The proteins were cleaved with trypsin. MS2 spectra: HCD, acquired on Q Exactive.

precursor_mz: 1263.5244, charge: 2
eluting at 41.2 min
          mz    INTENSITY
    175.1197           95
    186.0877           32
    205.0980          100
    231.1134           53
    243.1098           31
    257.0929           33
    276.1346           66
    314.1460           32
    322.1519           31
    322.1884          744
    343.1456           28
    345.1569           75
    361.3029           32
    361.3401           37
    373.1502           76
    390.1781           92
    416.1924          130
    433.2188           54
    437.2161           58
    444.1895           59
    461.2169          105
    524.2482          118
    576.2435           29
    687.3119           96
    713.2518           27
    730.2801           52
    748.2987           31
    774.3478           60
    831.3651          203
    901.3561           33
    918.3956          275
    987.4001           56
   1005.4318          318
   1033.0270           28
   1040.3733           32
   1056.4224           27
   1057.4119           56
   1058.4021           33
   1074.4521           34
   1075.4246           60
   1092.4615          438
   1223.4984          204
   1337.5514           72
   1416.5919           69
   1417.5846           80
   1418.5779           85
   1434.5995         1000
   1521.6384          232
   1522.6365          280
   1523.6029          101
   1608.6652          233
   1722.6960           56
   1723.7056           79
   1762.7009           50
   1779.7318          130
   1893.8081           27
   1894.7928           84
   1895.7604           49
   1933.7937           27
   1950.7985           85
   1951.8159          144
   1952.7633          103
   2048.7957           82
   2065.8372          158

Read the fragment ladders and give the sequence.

The precursor has m/z 1263.5244 and charge 2+, which gives a neutral mass of 2525.034 Da.

y ladder as read from the C-terminus, with water plus a proton (19.018) as the base:
y1 175.1197: +156.1019 = R
y2 322.1884: +147.0687 = F
y3 437.2161: +115.0277 = D
y4 524.2482: +87.0321 = S
y5 687.3119: +163.0637 = Y
y6 774.3478: +87.0359 = S
y7 831.3651: +57.0173 = G
y8 918.3956: +87.0305 = S
y9 1005.4318: +87.0362 = S
y10 1092.4615: +87.0297 = S
y11 1223.4984: +131.0369 = M
y12 1337.5514: +114.0530 = N
y13 1434.5995: +97.0481 = P
y14 1521.6384: +87.0389 = S
y16 1722.6960: +201.0576 = a gap that fits N + S (order open)
y17 1779.7318: +57.0358 = G
y19 1950.7985: +171.0667 = a gap that fits G + N (order open)
y20 2065.8372: +115.0387 = possibly D
Last y -> MH+ (whole peptide): 460.20 = a gap (residues unknown)

b ladder from the N-terminus, baseline proton = 1.007:
b2 205.0980: +204.0907 = a gap that fits F + G (order open)
b3 276.1346: +71.0366 = A
b4 390.1781: +114.0435 = N
b5 461.2169: +71.0388 = A
b6 576.2435: +115.0266 = possibly D

Reading, N- to C-terminus: <204.0907>ANA<115.0266><171.0667>G<201.0576>SPNMSSSGSYSDFR (unresolved stretches are given as masses).

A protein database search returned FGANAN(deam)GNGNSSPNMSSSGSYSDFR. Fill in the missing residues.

204.0907 = FG (calculated 204.090)
115.0266 = N(deam) (calculated 115.027)
171.0667 = GN (calculated 171.064)
201.0576 = NS (calculated 201.075)
Whole peptide: calculated 2525.015 Da, measured 2525.034.

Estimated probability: 0.99
Annotation:
175.1197  y_1
186.0877  AN internal
205.0980  b_2
243.1098  GAN internal
276.1346  b_3
314.1460  GANA internal
322.1884  y_2
343.1456  PNM internal
373.1502  b_4-NH3
390.1781  b_4
433.2188  a_5
437.2161  y_3
444.1895  b_5-NH3
461.2169  b_5
524.2482  y_4
576.2435  b_6
687.3119  y_5
730.2801  b_8-NH3
774.3478  y_6
831.3651  y_7
901.3561  b_10-NH3
918.3956  y_8
987.4001  b_11-H2O
1005.4318  y_9
1074.4521  y_10-H2O
1092.4615  y_10
1223.4984  y_11
1337.5514  y_12
1416.5919  y_13-H2O
1417.5846  y_13-NH3
1418.5779  y_13-NH3 13C
1434.5995  y_13
1521.6384  y_14
1522.6365  y_14 13C
1722.6960  y_16
1723.7056  y_16 13C
1762.7009  y_17-NH3
1779.7318  y_17
1950.7985  y_19
1951.8159  y_19 13C
2048.7957  y_20-NH3
2065.8372  y_20